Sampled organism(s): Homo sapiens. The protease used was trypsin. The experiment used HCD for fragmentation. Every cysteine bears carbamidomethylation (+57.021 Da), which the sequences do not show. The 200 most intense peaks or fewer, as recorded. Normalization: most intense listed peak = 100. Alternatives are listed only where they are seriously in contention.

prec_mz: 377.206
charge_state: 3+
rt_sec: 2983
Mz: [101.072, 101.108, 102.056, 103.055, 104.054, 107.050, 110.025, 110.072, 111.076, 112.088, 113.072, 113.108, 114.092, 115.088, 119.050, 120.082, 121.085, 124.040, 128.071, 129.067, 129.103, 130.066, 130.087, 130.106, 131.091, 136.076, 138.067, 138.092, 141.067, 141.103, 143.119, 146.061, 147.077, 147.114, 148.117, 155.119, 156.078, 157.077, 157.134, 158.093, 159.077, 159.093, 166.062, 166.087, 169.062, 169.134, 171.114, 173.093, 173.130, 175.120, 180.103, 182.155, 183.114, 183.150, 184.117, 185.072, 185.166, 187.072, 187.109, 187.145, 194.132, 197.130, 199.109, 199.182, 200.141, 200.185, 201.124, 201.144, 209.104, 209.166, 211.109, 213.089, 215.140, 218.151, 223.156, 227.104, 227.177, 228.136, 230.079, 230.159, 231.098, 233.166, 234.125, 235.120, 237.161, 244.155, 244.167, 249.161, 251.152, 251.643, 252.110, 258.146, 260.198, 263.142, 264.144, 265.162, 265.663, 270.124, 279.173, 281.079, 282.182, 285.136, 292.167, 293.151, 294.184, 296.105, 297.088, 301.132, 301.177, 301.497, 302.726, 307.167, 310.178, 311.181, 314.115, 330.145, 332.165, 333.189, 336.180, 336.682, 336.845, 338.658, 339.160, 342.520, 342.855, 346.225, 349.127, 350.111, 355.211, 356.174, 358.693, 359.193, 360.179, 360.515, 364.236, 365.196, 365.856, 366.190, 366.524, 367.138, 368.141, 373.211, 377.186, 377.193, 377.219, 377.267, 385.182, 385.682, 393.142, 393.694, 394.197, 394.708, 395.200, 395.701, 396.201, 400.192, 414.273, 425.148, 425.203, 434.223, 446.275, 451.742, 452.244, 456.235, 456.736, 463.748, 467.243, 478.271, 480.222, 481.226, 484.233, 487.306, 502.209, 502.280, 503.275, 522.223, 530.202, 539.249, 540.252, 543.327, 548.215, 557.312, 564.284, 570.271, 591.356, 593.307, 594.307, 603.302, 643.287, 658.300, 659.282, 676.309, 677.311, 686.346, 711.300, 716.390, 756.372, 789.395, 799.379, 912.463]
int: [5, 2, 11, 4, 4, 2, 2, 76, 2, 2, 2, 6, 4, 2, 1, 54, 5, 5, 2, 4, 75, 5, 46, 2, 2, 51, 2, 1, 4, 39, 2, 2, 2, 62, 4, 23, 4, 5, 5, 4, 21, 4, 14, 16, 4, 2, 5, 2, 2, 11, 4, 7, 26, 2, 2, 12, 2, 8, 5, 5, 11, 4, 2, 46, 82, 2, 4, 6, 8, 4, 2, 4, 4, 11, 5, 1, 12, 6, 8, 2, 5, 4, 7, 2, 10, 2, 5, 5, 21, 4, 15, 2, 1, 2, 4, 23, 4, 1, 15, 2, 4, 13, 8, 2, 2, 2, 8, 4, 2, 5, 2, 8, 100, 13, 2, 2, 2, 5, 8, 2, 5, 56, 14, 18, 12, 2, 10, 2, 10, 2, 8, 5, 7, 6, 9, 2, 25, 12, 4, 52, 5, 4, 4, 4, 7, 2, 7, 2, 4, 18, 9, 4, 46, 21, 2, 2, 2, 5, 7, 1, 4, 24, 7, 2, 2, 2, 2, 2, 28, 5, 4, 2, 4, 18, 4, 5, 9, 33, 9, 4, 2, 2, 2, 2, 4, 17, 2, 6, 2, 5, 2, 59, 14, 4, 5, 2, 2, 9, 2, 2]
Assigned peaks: y1 +K = 147.114; y2 +Y = 310.178; y3 +N(deam) = 425.203; y4 +N = 539.249; y4++ = 270.124; y5 +H = 676.309; y5++ = 338.658; y6 +I = 789.395; y6++ = 395.200; y7++ +L = 451.742; y7+++ = 301.497; b2 +NI = 228.136; y1-H2O = 129.103; y1-NH3 = 130.087; y2-H2O = 292.167; y2-NH3 = 293.151; y2-NH3++ = 147.077; y4-NH3 = 522.223; y5-NH3 = 659.282; y5-NH3++ = 330.145; b2-NH3 = 211.109; a2 = 200.141; internal IL-CO = 199.182; internal IH-CO = 223.156; internal IL = 227.177; internal NN(deam) = 230.079; internal IH = 251.152; internal HN = 252.110; internal LIH = 364.236; internal IHN = 365.196; internal HNN(deam) = 367.138; internal NN(deam)Y = 393.142; internal IHNN(deam) = 480.222; internal HNN(deam)Y = 530.202; immonium K = 101.108; immonium H = 110.072; immonium Y = 136.076; immonium H isotope = 111.076; y1-H2O isotope = 130.106; y1-NH3 isotope = 131.091; y1 isotope = 148.117; internal IL-CO isotope = 200.185; a2 isotope = 201.144; y2 isotope = 311.181; y5++ isotope = 339.160; internal HNN(deam) isotope = 368.141; y6++ isotope = 395.701; y6++ 2nd isotope = 396.201; y7++ isotope = 452.244; internal IHNN(deam) isotope = 481.226; y4 isotope = 540.252; y5 isotope = 677.311
Putative peptide: NILIHNN(deam)YK, probability 0.95; NILIHN(deam)NYK, probability 0.05
Modified residues: deamidation on N7 | Elemental formula: C51H80N14O15 | Calculated monoisotopic mass: 1128.5928 Da | Intensity explained: 55% | Protein: Transmembrane protease serine 11D (TMPRSS11D, O60235) | Organism: Homo sapiens | Precursor neutral mass: 1128.596 Da | Residues whose order the peaks leave open: N1-I2